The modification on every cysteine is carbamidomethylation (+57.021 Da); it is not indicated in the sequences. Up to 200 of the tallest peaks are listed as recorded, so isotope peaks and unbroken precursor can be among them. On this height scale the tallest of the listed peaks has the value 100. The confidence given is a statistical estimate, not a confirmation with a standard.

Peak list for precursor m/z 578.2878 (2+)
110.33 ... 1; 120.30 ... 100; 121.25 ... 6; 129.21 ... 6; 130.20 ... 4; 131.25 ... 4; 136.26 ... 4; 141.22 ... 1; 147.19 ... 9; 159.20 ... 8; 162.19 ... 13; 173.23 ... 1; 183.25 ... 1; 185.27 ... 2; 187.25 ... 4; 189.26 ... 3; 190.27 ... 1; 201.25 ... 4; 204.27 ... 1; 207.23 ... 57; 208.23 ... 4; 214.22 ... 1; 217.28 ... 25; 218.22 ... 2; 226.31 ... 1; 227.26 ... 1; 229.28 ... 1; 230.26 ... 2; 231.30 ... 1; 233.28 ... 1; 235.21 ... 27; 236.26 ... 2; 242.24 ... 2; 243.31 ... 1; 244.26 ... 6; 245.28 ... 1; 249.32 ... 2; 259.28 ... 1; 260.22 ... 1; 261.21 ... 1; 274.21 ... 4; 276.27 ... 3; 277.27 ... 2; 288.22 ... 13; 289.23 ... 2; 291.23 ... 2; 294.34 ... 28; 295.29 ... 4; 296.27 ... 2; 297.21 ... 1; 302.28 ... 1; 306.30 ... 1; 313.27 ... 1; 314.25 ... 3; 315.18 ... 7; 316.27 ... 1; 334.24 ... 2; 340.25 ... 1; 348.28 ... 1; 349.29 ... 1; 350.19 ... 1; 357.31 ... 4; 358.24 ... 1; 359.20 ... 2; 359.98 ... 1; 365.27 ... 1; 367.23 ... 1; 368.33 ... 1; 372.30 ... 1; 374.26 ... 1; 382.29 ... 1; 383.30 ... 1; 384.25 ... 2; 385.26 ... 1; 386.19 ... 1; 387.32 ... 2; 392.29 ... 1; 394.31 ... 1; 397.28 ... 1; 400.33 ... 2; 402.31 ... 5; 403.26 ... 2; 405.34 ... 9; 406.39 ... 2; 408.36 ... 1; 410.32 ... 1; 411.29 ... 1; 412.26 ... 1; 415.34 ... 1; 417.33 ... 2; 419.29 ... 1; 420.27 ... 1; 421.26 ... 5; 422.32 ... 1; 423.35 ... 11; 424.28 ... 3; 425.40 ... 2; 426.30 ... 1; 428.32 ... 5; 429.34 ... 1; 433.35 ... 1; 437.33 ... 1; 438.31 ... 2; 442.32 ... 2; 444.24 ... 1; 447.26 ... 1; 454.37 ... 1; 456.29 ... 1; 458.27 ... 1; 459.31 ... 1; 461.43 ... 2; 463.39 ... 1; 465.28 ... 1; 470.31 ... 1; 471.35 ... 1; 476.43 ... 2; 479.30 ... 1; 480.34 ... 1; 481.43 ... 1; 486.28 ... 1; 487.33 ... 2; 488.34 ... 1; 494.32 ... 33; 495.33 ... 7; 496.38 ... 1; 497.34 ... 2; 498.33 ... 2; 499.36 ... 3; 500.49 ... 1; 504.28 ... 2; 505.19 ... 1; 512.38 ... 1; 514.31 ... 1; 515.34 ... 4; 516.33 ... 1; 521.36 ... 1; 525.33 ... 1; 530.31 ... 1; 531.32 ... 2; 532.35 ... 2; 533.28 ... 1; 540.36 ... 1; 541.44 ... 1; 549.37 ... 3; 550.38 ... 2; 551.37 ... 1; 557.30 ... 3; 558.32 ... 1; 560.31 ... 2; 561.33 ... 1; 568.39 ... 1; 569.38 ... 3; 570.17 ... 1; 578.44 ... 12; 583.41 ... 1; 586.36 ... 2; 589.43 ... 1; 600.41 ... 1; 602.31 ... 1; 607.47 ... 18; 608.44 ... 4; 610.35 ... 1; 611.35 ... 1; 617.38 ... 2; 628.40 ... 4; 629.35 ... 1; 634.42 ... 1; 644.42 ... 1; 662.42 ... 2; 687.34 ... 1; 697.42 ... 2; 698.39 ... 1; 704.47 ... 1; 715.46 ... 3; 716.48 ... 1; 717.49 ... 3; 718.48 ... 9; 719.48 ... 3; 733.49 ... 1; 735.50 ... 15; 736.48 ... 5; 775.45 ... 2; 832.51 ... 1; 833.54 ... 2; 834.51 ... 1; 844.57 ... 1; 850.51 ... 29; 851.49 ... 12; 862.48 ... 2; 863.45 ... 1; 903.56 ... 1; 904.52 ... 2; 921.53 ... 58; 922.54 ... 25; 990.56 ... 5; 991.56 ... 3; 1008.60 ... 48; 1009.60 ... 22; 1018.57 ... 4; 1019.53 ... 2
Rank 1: FSADQIAEFK [99%]
Calculated monoisotopic mass: 1154.5608 Da | Precursor mass error: +0.2 ppm | Matched intensity: 56% | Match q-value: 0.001 | Source protein: Isoform MLC3 of Myosin light chain 1/3, skeletal muscle isoform (MYL1, P05976-2) | Residues: 3-12 | Taxon: Homo sapiens | Termini: one end was not made by the enzyme | Residues whose order the peaks leave open: none
Marked peaks: 921.53 is y8, 207.23 is a2, 1008.60 is y9, 494.32 is y4, 850.51 is y7, 294.34 is y2, 235.21 is b2, 217.28 is b2-H2O, 922.54 is y8 M+1, 1009.60 is b9, 607.47 is y5, 735.50 is y6, 288.22 is b3-H2O, 851.49 is y7 M+1, 423.35 is y3, 718.48 is y6-NH3, 405.34 is y3-H2O, 147.19 is y1, 495.33 is y4 M+1, 129.21 is y1-H2O, 990.56 is y9-H2O, 736.48 is y6 M+1, 421.26 is b4, 608.44 is y5 M+1, 715.46 is b7-H2O, 276.27 is y2-H2O, 717.49 is y6-H2O, 549.37 is b5, 424.28 is y3 M+1, 569.38 is prec-H2O++, 719.48 is y6-NH3 M+1, 532.35 is b5-NH3, 833.54 is y7-NH3, 531.32 is b5-H2O, 406.39 is y3-H2O M+1, 716.48 is b7-H2O M+1, 834.51 is y7-NH3 M+1, 422.32 is b4 M+1

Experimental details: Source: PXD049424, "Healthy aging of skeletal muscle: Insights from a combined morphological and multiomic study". organism=Homo sapiens. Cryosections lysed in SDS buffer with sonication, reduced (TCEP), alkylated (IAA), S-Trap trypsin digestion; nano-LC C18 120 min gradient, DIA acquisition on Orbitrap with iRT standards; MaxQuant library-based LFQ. Conditions of this sample: material: skeletal muscle biopsy; clinical group: healthy (no neuromuscular disorder); extract: whole tissue protein lysate, tryptic digest. Protein digestion was performed with trypsin. Fragment spectra were generated by HCD and measured on Orbitrap Fusion Lumos. Expect fragment mass errors of up to 0.5 m/z.